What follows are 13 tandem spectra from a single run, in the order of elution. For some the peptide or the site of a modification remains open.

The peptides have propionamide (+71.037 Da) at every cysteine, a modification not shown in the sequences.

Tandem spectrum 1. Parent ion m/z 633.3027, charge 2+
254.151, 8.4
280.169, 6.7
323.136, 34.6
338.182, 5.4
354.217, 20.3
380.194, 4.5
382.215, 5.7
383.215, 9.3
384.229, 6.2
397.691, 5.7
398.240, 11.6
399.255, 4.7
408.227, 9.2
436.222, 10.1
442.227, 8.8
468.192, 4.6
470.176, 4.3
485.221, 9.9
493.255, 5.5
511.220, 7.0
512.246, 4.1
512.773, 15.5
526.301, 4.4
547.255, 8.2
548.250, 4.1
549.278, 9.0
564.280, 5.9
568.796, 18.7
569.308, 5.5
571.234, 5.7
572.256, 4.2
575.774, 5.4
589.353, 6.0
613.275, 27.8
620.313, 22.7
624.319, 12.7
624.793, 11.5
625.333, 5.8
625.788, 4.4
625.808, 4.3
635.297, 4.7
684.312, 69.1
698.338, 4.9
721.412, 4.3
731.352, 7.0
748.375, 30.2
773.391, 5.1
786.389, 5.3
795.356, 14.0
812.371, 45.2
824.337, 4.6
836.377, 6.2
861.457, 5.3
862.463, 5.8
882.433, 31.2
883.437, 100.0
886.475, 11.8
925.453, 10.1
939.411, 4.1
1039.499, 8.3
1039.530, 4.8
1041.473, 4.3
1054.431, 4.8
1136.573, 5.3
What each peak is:
323.136 b(3)-H2O
338.182 y(2)
436.222 b(4)-H2O
468.192 y(3)-NH3
485.221 y(3)
549.278 y(4)-CH4SO
564.280 b(5)-H2O
613.275 y(4)
620.313 y(5)-CH4SO
624.793 prec-NH3^2
684.312 y(5)
748.375 y(6)-CH4SO
812.371 y(6)
861.457 y(7)-CH4SO
862.463 y(7)-CH4SO isotope
925.453 y(7)
1039.499 y(8)
Top candidate: EPNLQAQM[Oxidation]YR
Match probability: 99%
Formula: C53H84N16O18S | Mass error: +3.0 ppm | Bonds covered: 7 of 9 | Source protein: AP-2 complex subunit alpha-2 (AP2A2, O94973) | Termini: one end was not made by the enzyme | Residues the ladder does not order: E1-P2, Y9-R10

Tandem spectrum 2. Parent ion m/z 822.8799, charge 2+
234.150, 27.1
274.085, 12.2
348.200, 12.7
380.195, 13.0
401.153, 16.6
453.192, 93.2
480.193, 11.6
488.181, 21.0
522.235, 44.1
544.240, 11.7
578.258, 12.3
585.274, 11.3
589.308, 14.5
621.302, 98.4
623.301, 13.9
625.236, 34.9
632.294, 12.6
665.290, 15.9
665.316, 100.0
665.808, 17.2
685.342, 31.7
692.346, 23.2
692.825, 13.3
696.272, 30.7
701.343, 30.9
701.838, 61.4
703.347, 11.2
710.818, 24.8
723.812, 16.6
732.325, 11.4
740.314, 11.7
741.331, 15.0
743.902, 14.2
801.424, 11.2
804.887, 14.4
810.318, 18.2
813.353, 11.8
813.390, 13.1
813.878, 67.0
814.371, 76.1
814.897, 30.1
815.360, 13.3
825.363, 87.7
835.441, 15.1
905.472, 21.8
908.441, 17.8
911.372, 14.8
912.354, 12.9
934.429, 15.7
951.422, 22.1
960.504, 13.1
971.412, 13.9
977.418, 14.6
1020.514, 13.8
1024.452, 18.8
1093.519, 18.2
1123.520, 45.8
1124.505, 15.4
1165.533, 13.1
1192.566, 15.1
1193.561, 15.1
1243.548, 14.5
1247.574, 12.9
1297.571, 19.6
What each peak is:
453.192 b(4)
522.235 y(4)
621.302 y(5)
625.236 b(6)
665.316 y(12)^2
696.272 b(7)
810.318 b(8)
813.878 prec-H2O^2
814.371 prec-NH3^2
835.441 y(7)
911.372 b(9)
1020.514 y(9)
1024.452 b(10)
1123.520 b(11)
1192.566 y(11)
1193.561 y(11) isotope
1297.571 b(12)
Top candidate: FN[Ammonia-loss]AHGDANTIVCNSK
Match probability: 70%

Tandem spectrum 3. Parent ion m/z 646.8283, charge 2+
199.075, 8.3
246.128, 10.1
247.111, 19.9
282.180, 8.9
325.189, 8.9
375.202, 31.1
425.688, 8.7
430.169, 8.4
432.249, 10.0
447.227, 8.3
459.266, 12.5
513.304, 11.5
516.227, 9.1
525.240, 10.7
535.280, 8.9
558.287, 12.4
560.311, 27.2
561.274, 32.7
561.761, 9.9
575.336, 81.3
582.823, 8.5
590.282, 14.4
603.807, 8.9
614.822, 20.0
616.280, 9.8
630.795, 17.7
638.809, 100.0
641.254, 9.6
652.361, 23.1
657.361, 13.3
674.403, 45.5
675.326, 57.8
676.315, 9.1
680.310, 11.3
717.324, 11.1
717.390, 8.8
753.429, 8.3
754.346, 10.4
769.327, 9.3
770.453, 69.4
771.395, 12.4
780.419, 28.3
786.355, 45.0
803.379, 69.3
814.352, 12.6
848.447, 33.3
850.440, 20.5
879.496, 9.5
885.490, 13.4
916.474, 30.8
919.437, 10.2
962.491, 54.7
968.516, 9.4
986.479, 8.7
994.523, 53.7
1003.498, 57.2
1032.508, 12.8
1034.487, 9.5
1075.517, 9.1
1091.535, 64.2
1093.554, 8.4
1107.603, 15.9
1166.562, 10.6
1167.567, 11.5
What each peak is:
575.336 y(4)
674.403 y(5)
717.324 b(6)
848.447 y(6)
962.491 y(7)
1091.535 y(8)
Top candidate: TVENCVCILR via the M+1 peak
Match probability: 99%
Formula: C53H94N16O17S2 | Bonds covered: 5 of 9 | Source protein: Catenin delta-2 (CTNND2, Q9UQB3) | Residues the ladder does not order: T1-V2, C7-R10

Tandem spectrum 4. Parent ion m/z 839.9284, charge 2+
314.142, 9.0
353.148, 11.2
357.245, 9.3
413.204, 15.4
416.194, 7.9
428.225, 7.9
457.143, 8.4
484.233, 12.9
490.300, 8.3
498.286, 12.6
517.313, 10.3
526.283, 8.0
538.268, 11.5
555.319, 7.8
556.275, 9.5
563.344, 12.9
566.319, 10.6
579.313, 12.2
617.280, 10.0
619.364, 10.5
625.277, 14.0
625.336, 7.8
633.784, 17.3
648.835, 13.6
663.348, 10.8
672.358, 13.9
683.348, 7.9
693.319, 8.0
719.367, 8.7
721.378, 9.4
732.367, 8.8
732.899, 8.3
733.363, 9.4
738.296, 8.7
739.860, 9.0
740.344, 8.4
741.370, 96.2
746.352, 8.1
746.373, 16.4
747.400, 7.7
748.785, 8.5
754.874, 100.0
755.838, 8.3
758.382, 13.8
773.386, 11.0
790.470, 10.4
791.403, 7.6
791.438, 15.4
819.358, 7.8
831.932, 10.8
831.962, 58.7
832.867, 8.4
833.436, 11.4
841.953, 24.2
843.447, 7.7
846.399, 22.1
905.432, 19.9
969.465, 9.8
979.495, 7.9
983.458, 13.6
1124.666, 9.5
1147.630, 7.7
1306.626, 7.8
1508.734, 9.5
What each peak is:
357.245 y(3)
413.204 int. PDTV
484.233 b(5)
526.283 y(5)-NH3
648.835 y(11)^2
663.348 int. PDTVIH
672.358 y(6)
746.352 y(13)-NH3^2
754.874 y(13)^2
833.436 b(8)
846.399 y(7)
983.458 y(8)
1508.734 y(13)
Top candidate: VAPDTVIHCEGEPIK
Match probability: 99%
Formula: C73H119N19O24S | Mass error: +1.6 ppm | Bonds covered: 7 of 14 | Source protein: Transitional endoplasmic reticulum ATPase (VCP, P55072) | Termini: one end was not made by the enzyme | Residues the ladder does not order: V1-A2, P3-D4, V6-I7, E10-E12, P13-K15

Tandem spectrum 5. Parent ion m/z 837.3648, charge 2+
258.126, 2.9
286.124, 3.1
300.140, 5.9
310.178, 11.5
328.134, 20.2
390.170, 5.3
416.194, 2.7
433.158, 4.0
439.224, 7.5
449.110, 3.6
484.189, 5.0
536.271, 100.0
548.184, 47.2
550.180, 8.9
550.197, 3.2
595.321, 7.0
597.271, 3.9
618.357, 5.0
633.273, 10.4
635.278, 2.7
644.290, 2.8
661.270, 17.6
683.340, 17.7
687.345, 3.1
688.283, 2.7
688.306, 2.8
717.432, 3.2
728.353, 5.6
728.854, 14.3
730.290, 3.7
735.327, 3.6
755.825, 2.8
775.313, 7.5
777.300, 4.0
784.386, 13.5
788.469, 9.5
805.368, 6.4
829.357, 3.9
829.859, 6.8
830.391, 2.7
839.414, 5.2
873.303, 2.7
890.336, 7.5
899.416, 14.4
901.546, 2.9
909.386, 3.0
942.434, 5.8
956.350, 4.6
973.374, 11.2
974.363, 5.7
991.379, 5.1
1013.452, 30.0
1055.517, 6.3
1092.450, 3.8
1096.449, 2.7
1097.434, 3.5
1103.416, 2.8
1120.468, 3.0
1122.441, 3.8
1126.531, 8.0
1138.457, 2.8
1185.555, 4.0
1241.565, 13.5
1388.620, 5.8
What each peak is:
310.178 y(2)
433.158 b(3)
439.224 y(3)
536.271 y(4)
548.184 b(4)
633.273 a(5)
661.270 b(5)
683.340 y(5)
775.313 b(6)
784.386 y(6)
873.303 b(7)-NH3
890.336 b(7)
899.416 y(7)
973.374 b(8)-H2O
974.363 b(8)-NH3
991.379 b(8)
1013.452 y(8)
1126.531 y(9)
1138.457 b(9)
1241.565 y(10)
Top candidate: [Formyl]-VCMDLNDTFPEYK
Match probability: 90%
Formula: C73H108N16O25S2 | Mass error: +2.2 ppm | Bonds covered: 9 of 12 | Source protein: Guanine deaminase (GDA, Q9Y2T3) | Residues the ladder does not order: V1-M3, Y12-K13

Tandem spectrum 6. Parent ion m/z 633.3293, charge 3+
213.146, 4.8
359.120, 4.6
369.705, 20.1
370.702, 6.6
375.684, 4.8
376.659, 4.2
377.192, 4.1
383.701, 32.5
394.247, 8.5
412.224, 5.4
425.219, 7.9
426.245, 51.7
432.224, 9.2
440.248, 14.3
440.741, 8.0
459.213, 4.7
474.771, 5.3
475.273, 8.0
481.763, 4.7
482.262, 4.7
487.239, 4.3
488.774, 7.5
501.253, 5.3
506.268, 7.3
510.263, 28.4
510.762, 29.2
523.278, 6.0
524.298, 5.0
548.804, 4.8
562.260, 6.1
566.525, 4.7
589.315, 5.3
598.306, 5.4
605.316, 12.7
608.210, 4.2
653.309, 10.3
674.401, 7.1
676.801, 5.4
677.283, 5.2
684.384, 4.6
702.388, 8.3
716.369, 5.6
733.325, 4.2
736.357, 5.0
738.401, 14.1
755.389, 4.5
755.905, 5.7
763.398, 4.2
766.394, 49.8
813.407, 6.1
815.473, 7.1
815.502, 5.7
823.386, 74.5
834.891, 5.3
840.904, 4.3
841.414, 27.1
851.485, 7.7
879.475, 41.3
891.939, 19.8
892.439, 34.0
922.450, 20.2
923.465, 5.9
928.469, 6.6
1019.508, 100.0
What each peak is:
383.701 b(6)^2
440.248 b(7)^2
459.213 int. SELE
488.774 b(8)^2
501.253 y(4)-NH3
510.263 y(9)^2
510.762 y(9)^2 isotope
605.316 y(5)
653.309 b(5)
736.357 y(6)
738.401 a(6)
755.389 b(13)^2
766.394 b(6)
823.386 y(7)
851.485 a(7)
879.475 b(7)
922.450 y(8)
1019.508 y(9)
Top candidate: [Formyl]-LKDHMLIPVSMSELEK
Match probability: 55%

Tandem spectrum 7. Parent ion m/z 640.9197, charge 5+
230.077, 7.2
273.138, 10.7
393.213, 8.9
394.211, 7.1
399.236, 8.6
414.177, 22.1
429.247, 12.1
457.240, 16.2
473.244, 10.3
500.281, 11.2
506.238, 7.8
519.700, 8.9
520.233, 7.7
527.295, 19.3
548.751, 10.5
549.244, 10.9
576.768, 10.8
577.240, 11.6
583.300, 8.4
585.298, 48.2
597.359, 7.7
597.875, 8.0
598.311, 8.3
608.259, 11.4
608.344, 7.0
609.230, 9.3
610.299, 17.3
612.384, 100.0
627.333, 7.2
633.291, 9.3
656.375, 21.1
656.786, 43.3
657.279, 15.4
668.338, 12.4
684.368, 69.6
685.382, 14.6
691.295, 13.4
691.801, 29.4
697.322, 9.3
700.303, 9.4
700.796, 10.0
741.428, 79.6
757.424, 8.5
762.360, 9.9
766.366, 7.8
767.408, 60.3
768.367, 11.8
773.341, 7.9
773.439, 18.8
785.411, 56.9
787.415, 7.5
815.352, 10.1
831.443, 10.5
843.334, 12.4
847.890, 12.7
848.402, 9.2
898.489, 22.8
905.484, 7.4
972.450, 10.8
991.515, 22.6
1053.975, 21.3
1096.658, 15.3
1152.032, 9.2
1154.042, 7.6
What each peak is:
230.077 int. DN
393.213 b(8)^2
399.236 y(4)-NH3
414.177 int. FEH
429.247 a(4)
457.240 b(4)
577.240 int. FEHY
585.298 b(6)
610.299 int. PVFEH
612.384 y(6)
656.375 a(7)
684.368 b(7)
697.322 y(13)^2
741.428 y(7)
757.424 a(8)
766.366 b(21)^3
767.408 b(8)-H2O
768.367 y(20)^3
785.411 b(8)
898.489 b(9)
991.515 y(9)
1053.975 y(18)^2
1152.032 y(20)^2
Top candidate: KDNVAGVTLPVFEHYHEGTDSYELT[Dehydrated]GLAR
Match probability: 35%

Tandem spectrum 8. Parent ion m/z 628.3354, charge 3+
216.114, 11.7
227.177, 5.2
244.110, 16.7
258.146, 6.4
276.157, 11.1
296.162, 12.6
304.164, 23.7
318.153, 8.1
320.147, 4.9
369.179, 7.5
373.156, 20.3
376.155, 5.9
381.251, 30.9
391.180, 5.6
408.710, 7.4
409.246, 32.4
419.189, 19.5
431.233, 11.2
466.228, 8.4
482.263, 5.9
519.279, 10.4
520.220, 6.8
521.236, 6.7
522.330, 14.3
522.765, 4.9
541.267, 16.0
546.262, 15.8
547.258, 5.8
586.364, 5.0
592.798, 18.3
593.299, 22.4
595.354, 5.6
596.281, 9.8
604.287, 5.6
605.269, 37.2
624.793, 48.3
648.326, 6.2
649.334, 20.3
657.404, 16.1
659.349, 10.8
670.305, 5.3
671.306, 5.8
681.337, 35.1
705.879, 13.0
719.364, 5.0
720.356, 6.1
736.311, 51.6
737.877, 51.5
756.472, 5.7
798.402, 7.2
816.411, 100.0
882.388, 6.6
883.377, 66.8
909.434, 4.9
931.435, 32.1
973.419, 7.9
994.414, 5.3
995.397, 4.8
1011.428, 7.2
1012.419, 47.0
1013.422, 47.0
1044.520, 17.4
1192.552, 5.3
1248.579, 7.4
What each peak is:
258.146 y(2)-H2O
276.157 y(2)
296.162 b(3)
376.155 int. M[Oxidation]LD
381.251 a(4)
391.180 y(3)
408.710 y(7)^2
409.246 b(4)
431.233 int. LLGM[Oxidation]
466.228 y(8)^2
519.279 y(4)
522.330 b(5)
522.765 y(9)^2
541.267 int. PAEKD
592.798 y(11)-CH4SO^2
593.299 y(11)-CH4SO^2 isotope
596.281 y(10)^2
624.793 y(11)^2
648.326 y(5)
649.334 y(12)-CH4SO^2
670.305 int. PAEKDE
681.337 y(12)^2
705.879 y(13)-CH4SO^2
719.364 y(6)
737.877 y(13)^2
798.402 y(7)-H2O
816.411 y(7)
931.435 y(8)
1044.520 y(9)
1248.579 y(11)
Top candidate: [Glu->pyro-Glu]-ELAILLGM[Oxidation]LDPAEKDEK
Match probability: 75%

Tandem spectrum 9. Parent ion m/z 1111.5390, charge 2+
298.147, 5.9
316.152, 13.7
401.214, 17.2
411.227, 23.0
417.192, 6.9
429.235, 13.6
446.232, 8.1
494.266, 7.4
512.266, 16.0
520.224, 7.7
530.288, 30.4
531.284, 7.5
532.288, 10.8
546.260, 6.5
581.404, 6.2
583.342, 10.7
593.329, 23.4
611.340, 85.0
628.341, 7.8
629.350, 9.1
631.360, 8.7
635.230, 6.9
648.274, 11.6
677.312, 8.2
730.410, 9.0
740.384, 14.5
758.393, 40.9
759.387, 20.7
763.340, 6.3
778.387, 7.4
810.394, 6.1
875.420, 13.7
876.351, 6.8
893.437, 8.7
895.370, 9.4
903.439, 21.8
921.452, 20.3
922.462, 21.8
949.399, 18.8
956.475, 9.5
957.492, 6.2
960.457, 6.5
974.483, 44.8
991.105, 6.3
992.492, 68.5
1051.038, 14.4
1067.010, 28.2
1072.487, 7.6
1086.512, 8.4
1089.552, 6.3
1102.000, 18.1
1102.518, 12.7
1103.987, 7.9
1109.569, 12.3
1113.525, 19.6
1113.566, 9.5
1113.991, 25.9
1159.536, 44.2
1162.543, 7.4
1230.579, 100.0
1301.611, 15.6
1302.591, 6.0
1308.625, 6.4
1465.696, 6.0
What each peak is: none made
Top candidate: no confident match

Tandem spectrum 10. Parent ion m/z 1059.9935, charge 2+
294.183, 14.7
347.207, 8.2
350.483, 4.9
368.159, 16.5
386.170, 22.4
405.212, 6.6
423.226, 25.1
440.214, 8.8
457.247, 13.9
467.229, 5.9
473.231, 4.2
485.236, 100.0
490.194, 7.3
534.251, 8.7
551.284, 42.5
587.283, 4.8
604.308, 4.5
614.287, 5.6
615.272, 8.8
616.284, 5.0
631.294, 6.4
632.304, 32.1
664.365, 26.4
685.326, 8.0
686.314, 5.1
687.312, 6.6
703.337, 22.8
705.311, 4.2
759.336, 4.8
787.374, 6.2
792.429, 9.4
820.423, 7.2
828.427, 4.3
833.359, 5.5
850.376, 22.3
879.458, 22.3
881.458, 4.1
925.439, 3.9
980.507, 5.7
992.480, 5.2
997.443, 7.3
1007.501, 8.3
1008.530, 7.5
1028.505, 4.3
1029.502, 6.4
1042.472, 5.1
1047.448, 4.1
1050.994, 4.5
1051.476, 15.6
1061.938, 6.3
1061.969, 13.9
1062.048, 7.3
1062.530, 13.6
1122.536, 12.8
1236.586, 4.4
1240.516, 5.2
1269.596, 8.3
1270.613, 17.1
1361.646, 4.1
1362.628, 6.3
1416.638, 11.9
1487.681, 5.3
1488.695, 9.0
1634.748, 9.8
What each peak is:
294.183 y(2)
405.212 y(3)-H2O
423.226 y(3)
534.251 y(4)-NH3
551.284 y(4)
664.365 y(5)
792.429 y(6)
833.359 b(8)-NH3
850.376 b(8)
879.458 y(7)
997.443 b(9)
1007.501 y(8)
1050.994 prec-H2O^2
1051.476 prec-NH3^2
1122.536 y(9)
1240.516 b(11)
1269.596 y(10)
Top candidate: [Formyl]-ATSNVFAMFDQSQIQEFK
Match probability: 15%
Close rivals: ATS[Formyl]NVFAMFDQSQIQEFK (10%)
The fragments leave the site open.

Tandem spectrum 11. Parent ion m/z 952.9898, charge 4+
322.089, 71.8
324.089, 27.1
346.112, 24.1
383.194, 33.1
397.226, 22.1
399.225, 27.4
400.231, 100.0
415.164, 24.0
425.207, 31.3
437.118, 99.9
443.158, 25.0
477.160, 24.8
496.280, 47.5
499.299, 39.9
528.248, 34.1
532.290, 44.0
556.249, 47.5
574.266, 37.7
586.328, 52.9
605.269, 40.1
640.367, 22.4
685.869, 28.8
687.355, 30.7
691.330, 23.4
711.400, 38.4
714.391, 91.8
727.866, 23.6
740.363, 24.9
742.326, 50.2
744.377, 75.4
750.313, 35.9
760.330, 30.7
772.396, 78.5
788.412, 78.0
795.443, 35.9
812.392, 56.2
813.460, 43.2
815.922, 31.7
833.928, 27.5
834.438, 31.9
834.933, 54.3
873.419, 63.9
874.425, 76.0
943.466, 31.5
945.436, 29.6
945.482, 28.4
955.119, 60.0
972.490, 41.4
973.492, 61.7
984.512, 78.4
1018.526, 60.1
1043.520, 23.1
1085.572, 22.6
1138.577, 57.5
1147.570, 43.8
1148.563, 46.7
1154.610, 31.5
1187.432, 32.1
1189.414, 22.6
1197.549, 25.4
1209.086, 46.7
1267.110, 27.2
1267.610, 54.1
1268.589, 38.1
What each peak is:
383.194 b(4)-H2O
400.231 y(4)
496.280 b(5)-H2O
499.299 y(5)
586.328 y(6)
714.391 y(7)
795.443 y(8)-H2O
813.460 y(8)
Top candidate: EALSIIGDINTTTVSTPM[Oxidation]PPPVDDSWLQVQSVPAGR via the M+1 peak
Match probability: 50%

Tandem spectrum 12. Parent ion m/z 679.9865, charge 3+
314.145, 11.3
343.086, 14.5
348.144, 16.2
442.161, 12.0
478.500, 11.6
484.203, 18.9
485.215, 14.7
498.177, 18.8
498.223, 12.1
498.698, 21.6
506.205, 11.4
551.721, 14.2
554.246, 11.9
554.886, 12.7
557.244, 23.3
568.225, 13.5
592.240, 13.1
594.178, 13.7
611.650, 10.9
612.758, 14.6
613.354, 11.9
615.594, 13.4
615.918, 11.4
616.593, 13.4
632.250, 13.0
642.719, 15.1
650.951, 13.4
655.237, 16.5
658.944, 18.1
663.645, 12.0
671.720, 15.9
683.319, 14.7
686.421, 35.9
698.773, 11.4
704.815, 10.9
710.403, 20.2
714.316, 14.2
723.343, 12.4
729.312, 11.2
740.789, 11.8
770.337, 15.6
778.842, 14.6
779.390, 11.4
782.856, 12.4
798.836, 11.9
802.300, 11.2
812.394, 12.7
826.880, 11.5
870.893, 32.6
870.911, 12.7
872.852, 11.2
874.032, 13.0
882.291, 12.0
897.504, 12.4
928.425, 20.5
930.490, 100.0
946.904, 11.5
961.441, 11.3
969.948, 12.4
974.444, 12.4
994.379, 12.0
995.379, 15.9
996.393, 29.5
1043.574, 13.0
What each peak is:
686.421 y(6)
882.291 b(8)
930.490 y(8)
995.379 b(9)
1043.574 y(9)
Top candidate: ALNALCDGLIDELNQALK + an iron(III) ion in place of three protons (+52.911 Da) (site open)
Match probability: 40%

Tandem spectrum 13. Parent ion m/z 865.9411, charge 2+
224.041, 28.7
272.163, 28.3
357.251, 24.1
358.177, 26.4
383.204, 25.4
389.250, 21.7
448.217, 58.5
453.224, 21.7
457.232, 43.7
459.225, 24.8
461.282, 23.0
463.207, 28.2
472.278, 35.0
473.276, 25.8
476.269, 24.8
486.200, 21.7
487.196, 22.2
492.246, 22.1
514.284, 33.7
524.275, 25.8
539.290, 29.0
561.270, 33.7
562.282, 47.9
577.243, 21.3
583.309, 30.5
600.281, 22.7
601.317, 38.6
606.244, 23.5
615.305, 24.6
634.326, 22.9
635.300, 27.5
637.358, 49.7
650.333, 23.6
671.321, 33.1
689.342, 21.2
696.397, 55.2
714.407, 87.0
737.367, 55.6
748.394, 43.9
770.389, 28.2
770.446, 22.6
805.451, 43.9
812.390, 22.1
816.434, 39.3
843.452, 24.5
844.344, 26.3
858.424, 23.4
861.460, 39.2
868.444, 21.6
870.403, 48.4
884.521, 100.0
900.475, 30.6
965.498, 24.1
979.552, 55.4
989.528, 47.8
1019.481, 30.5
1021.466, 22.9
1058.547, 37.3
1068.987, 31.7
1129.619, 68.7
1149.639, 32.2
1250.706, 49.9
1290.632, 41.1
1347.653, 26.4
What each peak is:
272.163 b(3)
514.284 b(5)
524.275 y(5)
583.309 b(6)-H2O
601.317 b(6)
696.397 b(7)-H2O
714.407 b(7)
843.452 b(8)-H2O
861.460 b(8)
870.403 y(9)
900.475 b(9)-H2O
989.528 b(10)
1058.547 b(11)-H2O
1290.632 b(13)-H2O
1347.653 b(14)-H2O
Top candidate: ISAIESLFGASMTGIAY
Match probability: 90%
Formula: C78H123N17O25S | Mass error: +4.6 ppm | Bonds covered: 7 of 16 | Termini: one end was not made by the enzyme | Residues the ladder does not order: I1-A3, I4-E5, G9-A10, S11-M12, T13-Y17

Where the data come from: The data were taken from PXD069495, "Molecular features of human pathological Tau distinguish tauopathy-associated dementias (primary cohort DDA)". Species sampled: Homo sapiens. Experimental condition: material: cerebral cortex; clinical group: chronic traumatic encephalopathy; extract: sarkosyl-insoluble fraction. Digest: trypsin. Measurements were performed with timsTOF Pro as the instrument.